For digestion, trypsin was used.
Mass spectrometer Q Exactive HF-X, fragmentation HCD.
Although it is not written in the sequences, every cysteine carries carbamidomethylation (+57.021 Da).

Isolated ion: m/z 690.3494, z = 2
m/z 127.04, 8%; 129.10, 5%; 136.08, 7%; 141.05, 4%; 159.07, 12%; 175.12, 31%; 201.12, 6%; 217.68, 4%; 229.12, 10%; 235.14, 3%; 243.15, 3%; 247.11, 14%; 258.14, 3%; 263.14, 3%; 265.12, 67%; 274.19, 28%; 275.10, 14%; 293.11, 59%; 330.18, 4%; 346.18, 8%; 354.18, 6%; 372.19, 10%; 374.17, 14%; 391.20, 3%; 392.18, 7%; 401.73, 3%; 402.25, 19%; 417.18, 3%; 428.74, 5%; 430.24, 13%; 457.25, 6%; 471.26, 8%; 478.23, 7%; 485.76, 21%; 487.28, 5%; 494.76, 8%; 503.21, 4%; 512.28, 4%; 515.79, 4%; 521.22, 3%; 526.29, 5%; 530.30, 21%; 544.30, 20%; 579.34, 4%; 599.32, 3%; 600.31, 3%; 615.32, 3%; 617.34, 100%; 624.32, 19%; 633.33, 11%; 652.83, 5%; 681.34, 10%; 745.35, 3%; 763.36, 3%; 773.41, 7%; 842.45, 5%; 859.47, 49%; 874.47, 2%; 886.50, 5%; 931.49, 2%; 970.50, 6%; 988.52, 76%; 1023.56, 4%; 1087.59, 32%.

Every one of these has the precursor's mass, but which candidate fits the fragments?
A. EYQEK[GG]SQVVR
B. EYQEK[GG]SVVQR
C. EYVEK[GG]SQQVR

The answer is C. Matching b and y ions: 5 for A, 5 for B and 15 for C.

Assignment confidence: confident, 99%
Fragment ions: imm(Y) at 136.08; y1 at 175.12; internal-VE-CO at 201.12; internal-VE at 229.12; internal-YV-CO at 235.14; internal-YV at 263.14; a2 at 265.12; y2 at 274.19; b2-H2O at 275.10; b2 at 293.11; internal-K[GG]S at 330.18; internal-EK[GG]-H2O at 354.18; internal-EK[GG] at 372.19; b3-H2O at 374.17; b3 at 392.18; y3 at 402.25; y6 2+ at 430.24; internal-VEK[GG] at 471.26; y7-H2O 2+ at 485.76; y7 2+ at 494.76; b4-H2O at 503.21; b4 at 521.22; y4 at 530.30; y8 2+ at 544.30; y5-H2O at 599.32; y5-NH3 at 600.31; y5 at 617.34; precursor-H2O 2+ at 681.34; b5-H2O at 745.35; b5 at 763.36; y6-NH3 at 842.45; y6 at 859.47; y7-H2O at 970.50; y7 at 988.52; y8 at 1087.59